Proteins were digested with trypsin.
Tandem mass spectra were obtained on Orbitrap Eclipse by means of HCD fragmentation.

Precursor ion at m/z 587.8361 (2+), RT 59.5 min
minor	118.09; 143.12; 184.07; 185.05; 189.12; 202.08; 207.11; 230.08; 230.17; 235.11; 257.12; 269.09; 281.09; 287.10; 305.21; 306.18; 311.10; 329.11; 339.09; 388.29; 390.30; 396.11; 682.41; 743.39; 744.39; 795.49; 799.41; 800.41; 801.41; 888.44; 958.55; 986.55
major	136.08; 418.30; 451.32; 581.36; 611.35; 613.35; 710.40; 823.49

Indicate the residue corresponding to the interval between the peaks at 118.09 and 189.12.
The distance between the peaks is 71.03, which fits the residue mass of alanine (A), 71.04.

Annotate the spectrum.
118.09 = y1+, 189.12 = y2+, 418.30 = b1+, 581.36 = b2+, 710.40 = b3+, 823.49 = b4+, 986.55 = b5+, 390.30 = a1+, 682.41 = a3+, 795.49 = a4+, 958.55 = a5+, 207.11 = int YA-CO, 235.11 = int YA, 136.08 = imm. Y, 305.21 = cleaved tag

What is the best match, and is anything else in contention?
(tmtpro)-IYELYAV [very strong, 99%]

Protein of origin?
Transmembrane protein 11, mitochondrial (TMEM11, P17152), residues 186 to 192.